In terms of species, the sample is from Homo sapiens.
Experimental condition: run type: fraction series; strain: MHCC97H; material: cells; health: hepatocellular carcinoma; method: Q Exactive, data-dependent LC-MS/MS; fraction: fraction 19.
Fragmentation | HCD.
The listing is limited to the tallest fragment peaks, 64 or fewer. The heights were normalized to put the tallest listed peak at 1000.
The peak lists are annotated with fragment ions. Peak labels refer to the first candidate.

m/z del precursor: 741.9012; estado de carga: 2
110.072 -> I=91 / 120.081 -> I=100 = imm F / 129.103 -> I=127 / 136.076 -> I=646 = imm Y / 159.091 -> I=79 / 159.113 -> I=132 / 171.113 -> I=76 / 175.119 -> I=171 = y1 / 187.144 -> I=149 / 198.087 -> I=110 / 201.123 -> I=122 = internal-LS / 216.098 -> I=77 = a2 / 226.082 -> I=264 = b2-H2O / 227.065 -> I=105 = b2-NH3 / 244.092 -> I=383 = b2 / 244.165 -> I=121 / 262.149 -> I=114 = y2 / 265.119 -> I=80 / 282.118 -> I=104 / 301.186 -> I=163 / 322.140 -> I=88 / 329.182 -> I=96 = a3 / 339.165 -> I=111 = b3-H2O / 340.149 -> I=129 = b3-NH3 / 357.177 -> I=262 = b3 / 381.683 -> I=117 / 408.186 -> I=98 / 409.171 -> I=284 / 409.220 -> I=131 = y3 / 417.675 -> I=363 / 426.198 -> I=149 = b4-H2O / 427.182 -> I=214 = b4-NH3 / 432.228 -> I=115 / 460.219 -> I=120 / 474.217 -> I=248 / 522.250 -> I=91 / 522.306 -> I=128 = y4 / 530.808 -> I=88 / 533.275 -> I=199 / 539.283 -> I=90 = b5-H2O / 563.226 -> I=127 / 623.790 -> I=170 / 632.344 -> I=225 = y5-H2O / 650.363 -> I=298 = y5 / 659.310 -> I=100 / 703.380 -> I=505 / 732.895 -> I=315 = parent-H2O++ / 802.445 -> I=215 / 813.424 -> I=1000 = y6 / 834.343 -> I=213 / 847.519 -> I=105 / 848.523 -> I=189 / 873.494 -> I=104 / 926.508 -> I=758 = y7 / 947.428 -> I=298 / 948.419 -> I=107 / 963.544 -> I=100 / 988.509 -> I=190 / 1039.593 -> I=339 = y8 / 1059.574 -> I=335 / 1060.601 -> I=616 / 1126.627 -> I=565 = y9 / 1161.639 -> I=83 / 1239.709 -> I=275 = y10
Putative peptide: QDLSLLYQLFSR
Confidence in the match: very high, 99%
PTMs: none
Molecular formula: C68H107N17O20
Theoretical neutral mass: 1481.7878 Da
Share of listed intensity explained: 52%
Bond coverage: 10 of 11
Species: Homo sapiens
Precursor neutral mass: 1481.788 Da
Stretches of unproven order: Q1-D2